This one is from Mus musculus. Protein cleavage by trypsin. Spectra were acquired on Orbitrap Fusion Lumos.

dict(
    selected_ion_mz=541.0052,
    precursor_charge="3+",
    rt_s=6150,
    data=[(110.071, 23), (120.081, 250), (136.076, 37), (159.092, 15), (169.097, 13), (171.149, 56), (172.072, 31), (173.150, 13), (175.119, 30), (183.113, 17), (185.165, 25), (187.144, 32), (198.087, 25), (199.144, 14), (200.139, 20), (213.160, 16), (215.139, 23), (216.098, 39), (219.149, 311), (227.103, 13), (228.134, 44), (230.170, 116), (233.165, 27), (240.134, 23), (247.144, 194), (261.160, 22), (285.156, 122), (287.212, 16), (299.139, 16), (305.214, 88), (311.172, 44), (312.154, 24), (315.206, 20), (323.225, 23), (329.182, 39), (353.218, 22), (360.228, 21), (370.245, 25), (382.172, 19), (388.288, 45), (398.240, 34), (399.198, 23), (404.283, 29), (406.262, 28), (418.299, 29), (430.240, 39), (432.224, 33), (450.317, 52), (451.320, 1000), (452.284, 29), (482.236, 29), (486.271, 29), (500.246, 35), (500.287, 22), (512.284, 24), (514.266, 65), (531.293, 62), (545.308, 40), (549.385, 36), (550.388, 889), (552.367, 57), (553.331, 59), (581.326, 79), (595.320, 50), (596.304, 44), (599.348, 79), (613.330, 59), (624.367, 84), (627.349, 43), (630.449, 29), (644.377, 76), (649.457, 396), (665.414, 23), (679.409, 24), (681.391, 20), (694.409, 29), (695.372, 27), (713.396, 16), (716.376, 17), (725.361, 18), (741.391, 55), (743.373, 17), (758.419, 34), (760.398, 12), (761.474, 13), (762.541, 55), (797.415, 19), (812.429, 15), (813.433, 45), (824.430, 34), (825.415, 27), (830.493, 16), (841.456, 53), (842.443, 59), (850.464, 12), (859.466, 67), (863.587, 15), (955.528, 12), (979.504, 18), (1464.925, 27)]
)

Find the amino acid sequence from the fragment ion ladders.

Neutral mass 1619.994 Da (precursor m/z 541.0052, 3+).

From a start of water plus a proton (19.018), the y ions read from the C-terminal end:
y1 451.320: +432.302 = K(+304.21)
y2 550.388: +99.068 = V
y3 649.457: +99.069 = V
y4 762.541: +113.084 = L/I
y5 863.587: +101.046 = T
From the end of the y ladder to the whole peptide (MH+): 757.41 = a gap, left open

b series (read from the N-terminus; start 1.007, a proton):
b2 247.144: +246.137 = a gap that could be F + V
b3 360.228: +113.084 = L/I
b5 531.293: +171.065 = a gap that could be G + N
b6 644.377: +113.084 = L/I
b7 758.419: +114.042 = N
b8 859.466: +101.047 = T

Combined: (246.137 Da)L(171.065 Da)LNTLVVK(+304.21). These steps give only the mass of each gap. L is written for L/I.

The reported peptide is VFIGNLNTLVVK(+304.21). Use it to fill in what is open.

VF weighs 246.137, for the gap of 246.137.
GN weighs 171.064, for the gap of 171.065.
Whole peptide: calculated 1619.994 Da, measured 1619.994.

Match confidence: 0.99
Peak labels: y1 = 451.32, y2 = 550.39, y3 = 649.46, y4 = 762.54, y5 = 863.59, y11++ = 761.47, b2 = 247.14, b3 = 360.23, b5 = 531.29, b6 = 644.38, b7 = 758.42, b8 = 859.47, b5-NH3 = 514.27, b6-NH3 = 627.35, b7-NH3 = 741.39, b8-H2O = 841.46, b8-NH3 = 842.44, b9-NH3 = 955.53, a2 = 219.15, internal VV-CO = 171.15, internal GN = 172.07, internal LV-CO = 185.17, internal TL-CO = 187.14, internal NT-H2O = 198.09, internal VV = 199.14, internal NL-CO = 200.14, internal LV = 213.16, internal TL = 215.14, internal NT = 216.10, internal NL = 228.13, internal FI-CO = 233.17, internal FI = 261.16, internal IGN = 285.16, internal LNT-H2O = 311.17, internal LNT = 329.18, internal IGNL = 398.24, internal GNLN = 399.20, internal FIGN = 432.22, imm F = 120.08, tag ion = 305.21